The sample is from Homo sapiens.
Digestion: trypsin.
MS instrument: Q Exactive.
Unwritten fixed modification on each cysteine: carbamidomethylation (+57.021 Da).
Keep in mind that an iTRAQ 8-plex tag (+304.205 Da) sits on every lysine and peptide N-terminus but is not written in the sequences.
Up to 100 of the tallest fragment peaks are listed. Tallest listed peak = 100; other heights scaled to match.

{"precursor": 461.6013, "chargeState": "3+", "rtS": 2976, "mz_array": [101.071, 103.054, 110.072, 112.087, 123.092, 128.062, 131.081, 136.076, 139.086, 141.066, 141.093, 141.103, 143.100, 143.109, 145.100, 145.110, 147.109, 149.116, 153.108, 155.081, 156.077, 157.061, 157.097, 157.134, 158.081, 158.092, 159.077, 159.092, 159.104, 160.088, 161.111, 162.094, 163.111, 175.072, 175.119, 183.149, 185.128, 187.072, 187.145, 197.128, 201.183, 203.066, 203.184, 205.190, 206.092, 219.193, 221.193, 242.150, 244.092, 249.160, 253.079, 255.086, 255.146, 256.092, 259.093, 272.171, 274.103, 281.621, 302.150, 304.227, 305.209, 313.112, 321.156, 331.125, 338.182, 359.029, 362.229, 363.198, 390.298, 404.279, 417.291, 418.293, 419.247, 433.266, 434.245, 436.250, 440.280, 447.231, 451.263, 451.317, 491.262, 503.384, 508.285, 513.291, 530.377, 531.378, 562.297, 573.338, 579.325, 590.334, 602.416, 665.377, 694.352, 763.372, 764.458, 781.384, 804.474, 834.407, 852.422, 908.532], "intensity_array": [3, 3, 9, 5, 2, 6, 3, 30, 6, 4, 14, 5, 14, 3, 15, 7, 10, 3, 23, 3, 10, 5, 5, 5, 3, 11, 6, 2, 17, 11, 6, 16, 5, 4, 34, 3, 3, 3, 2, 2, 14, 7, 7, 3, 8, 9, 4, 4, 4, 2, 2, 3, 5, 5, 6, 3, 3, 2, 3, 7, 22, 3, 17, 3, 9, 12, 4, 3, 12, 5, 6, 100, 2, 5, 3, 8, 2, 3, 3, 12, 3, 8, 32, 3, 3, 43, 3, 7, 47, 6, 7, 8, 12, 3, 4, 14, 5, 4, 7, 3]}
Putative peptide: LLASDAGLYR
Probability: 99%
Mods: only the fixed ones | Mass error: -3.7 ppm | Intensity explained: 53% | Cleavages seen: 9 of 9 | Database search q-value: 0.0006 | From protein: Versican core protein (VCAN, P13611) | Position in protein: 120-129 | Protein's organism: Homo sapiens | Measured neutral mass: 1381.782 Da | Stretches of unproven order: none
Peak annotations: 112.087: Imm-R-NH3, 131.081: internal-AS-CO, 136.076: Imm-Y, 141.066: internal-AS-H2O, 157.134: internal-LA-CO, 158.092: y(1)-NH3, 159.077: internal-AS, 175.072: internal-SD-CO, 175.119: y(1), 185.128: internal-LA, 187.072: internal-DA, 203.066: internal-SD, 242.150: internal-AGL, 244.092: internal-DAG, 256.092: internal-ASD-H2O, 274.103: internal-ASD, 321.156: y(2)-NH3, 331.125: internal-SDAG, 338.182: y(2), 390.298: a(1), 418.293: b(1), 434.245: y(3)-NH3, 451.263: y(3), 491.262: y(4)-NH3, 503.384: a(2), 508.285: y(4), 531.378: b(2), 562.297: y(5)-NH3, 579.325: y(5), 602.416: b(3), 694.352: y(6), 763.372: y(7)-H2O, 781.384: y(7), 804.474: b(5), 834.407: y(8)-H2O, 852.422: y(8)